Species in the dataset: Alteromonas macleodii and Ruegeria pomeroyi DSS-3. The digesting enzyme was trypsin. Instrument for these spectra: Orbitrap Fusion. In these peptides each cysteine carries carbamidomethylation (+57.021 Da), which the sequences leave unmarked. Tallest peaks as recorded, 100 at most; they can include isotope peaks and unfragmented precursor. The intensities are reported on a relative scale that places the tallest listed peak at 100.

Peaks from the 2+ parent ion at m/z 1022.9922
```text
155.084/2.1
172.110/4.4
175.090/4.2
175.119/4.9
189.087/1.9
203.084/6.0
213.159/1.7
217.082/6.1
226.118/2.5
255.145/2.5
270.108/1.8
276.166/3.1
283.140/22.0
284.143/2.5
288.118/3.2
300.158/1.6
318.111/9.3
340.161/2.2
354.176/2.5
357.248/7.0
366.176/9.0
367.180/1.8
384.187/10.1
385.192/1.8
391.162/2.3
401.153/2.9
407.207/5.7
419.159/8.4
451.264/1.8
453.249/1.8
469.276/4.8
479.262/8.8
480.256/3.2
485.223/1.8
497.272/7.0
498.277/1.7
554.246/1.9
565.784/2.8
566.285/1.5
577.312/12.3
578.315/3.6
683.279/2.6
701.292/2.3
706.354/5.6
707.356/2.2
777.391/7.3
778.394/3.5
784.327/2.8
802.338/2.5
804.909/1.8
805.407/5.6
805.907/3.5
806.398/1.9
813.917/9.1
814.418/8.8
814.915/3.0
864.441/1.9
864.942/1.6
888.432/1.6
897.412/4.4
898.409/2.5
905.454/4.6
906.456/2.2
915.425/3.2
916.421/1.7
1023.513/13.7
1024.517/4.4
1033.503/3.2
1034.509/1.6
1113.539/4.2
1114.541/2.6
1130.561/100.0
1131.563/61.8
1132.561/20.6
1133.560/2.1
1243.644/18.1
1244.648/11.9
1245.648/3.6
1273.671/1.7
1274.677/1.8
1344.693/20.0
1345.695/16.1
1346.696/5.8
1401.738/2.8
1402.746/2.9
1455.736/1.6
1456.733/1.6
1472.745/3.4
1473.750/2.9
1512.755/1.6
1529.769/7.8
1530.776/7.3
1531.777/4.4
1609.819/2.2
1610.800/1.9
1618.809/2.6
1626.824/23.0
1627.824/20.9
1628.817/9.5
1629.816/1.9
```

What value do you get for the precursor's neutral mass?
Take the m/z, subtract 1.00728, multiply what remains by 2, and you get 2043.970 Da.

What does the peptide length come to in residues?
Peptide length = 19 residues.

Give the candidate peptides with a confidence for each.
1) MADTPGQTLPQQAEGLMTR | secure, 99%

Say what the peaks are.
- 175.09: a2
- 175.12: y1
- 189.09: internal-DT-CO
- 203.08: b2
- 217.08: internal-DT
- 226.12: internal-PQ
- 270.11: internal-ADT-H2O
- 276.17: y2
- 283.14: internal-PGQ
- 284.14: internal-PGQ 13C
- 288.12: internal-ADT
- 318.11: b3
- 354.18: internal-PQQ
- 384.19: internal-TPGQ
- 385.19: internal-TPGQ 13C
- 391.16: a4
- 401.15: b4-H2O
- 407.21: y3
- 419.16: b4
- 497.27: internal-PGQTL
- 498.28: internal-PGQTL 13C
- 565.78: y10²⁺
- 566.29: y10²⁺ 13C
- 577.31: y5
- 578.32: y5 13C
- 683.28: b7-H2O
- 701.29: b7
- 706.35: y6
- 707.36: y6 13C
- 777.39: y7
- 778.39: y7 13C
- 784.33: b8-H2O
- 802.34: b8
- 804.91: y15-H2O²⁺
- 805.41: y15-NH3²⁺
- 805.91: y15-NH3²⁺ 13C
- 813.92: y15²⁺
- 814.42: y15²⁺ 13C
- 814.92: y15²⁺ 13C2
- 864.44: y16²⁺
- 864.94: y16²⁺ 13C
- 897.41: b9-H2O
- 898.41: b9-H2O 13C
- 905.45: y8
- 906.46: y8 13C
- 915.43: b9
- 916.42: b9 13C
- 1033.50: y9
- 1034.51: y9 13C
- 1113.54: y10-NH3
- 1114.54: y10-NH3 13C
- 1130.56: y10
- 1131.56: y10 13C
- 1132.56: y10 13C2
- 1133.56: y10 13C3
- 1243.64: y11
- 1244.65: y11 13C
- 1245.65: y11 13C2
- 1344.69: y12
- 1345.70: y12 13C
- 1346.70: y12 13C2
- 1455.74: y13-NH3
- 1456.73: y13-NH3 13C
- 1472.75: y13
- 1473.75: y13 13C
- 1512.76: y14-NH3
- 1529.77: y14
- 1530.78: y14 13C
- 1531.78: y14 13C2
- 1626.82: y15
- 1627.82: y15 13C
- 1628.82: y15 13C2
- 1629.82: y15 13C3

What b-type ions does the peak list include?
b2, b3, b4, b7, b8 and b9.

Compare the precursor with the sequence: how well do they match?
Calc. m/z 1022.9932, error -0.9 ppm.

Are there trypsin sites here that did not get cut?
Missed cleavages: none.

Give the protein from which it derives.
CBS domain protein (SPOA0034, Q5LLL6, Ruegeria pomeroyi), residues 92 to 110.